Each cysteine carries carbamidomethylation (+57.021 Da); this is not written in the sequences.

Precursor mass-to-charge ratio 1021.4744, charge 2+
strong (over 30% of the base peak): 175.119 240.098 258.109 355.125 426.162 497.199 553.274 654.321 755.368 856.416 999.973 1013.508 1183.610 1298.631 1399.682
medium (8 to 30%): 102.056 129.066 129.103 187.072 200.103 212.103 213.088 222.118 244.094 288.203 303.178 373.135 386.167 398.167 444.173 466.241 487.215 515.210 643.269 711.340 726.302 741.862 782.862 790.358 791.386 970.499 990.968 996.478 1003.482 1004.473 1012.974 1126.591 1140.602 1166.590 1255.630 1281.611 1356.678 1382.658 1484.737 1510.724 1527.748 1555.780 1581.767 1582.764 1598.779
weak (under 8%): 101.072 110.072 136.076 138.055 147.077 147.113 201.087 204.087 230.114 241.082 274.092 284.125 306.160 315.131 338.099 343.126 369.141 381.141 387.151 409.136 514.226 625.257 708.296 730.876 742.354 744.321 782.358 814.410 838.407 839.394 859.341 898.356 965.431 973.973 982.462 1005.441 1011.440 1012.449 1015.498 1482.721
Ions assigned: 175.119 y1, 303.178 y2, 466.241 y3, 553.274 y4, 654.321 y5, 755.368 y6, 856.416 y7, 1013.508 y8, 1126.591 y9, 1183.610 y10, 1298.631 y11, 1399.682 y12, 1527.748 y13, 1598.779 y14, 258.109 b2, 373.135 b3, 444.173 b4, 515.210 b5, 643.269 b6, 744.321 b7, 859.341 b8, 838.407 y7-H2O, 839.394 y7-NH3, 996.478 y8-NH3, 1166.590 y10-NH3, 1281.611 y11-NH3, 1382.658 y12-NH3, 1510.724 y13-NH3, 791.386 y14-NH3++, 240.098 b2-H2O, 241.082 b2-NH3, 355.125 b3-H2O, 426.162 b4-H2O, 497.199 b5-H2O, 625.257 b6-H2O, 726.302 b7-H2O, 898.356 b9-H2O, 1011.440 b10-H2O, 102.056 a1, 230.114 a2, 487.215 a5, 187.072 int DA, 200.103 int AQ, 244.094 int QD, 315.131 int QDA, 386.167 int QDAA, 101.072 Q immonium, 136.076 Y immonium, 1012.449 b10-H2O iso1
Best candidate: EQDAAQTDGLR(cit)TTTSYQR [secure]
PTMs: citrullination on R11
Theoretical neutral mass: 2040.9348 Da
Precursor error: -0.3 ppm
Share of listed intensity explained: 70%
Protein: Synaptopodin-2 (SYNPO2, Q9UMS6)
Location: 521-538
Protein's organism: Homo sapiens
Stretches of unproven order: E1-Q2

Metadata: Species: Homo sapiens. Sample details: material: kidney tissue; method: LC-MS/MS, Q Exactive HF. The enzyme used for digestion was trypsin. Acquired with HCD fragmentation.